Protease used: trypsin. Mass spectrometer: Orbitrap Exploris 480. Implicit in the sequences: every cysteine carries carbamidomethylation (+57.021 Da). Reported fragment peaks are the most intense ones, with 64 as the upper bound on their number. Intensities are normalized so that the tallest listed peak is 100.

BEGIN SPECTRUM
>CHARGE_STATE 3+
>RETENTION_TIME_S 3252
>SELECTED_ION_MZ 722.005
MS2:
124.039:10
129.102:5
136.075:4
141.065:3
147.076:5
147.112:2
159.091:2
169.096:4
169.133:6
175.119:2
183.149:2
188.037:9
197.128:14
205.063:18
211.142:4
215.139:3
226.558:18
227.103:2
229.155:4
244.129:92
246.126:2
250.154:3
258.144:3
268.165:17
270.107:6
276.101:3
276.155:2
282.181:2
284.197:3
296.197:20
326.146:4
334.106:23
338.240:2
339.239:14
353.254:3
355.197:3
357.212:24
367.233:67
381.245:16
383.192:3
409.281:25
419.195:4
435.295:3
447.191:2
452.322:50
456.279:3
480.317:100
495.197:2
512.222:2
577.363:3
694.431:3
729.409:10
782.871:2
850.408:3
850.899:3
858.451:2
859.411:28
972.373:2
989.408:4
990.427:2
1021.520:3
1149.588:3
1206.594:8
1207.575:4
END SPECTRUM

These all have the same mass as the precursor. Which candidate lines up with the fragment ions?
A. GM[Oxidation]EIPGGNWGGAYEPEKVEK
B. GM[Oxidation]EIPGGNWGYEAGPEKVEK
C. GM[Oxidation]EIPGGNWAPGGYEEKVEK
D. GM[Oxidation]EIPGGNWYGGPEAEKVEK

Choose A, GM[Oxidation]EIPGGNWGGAYEPEKVEK.

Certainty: confident
Interpreted peaks: y16++ = 859.411, y3-H2O = 357.212, b3 = 334.106, b2 = 205.063, int IPG = 268.165, y6 = 729.409, y11 = 1206.594, b3-CH4SO = 270.107, y1-H2O = 129.102, a4 = 419.195, int PGGN = 326.146, imm Y = 136.075, y16-NH3++ = 850.899, y10 = 1149.588, y8 = 1021.520, int PEK = 355.197, b4-CH4SO = 383.192, y16-H2O++ = 850.408, y2-H2O = 258.144, b2-CH4SO = 141.065, y2 = 276.155, y7 = 858.451, imm W = 159.091, b4 = 447.191, y1 = 147.112, int PGGNW = 512.222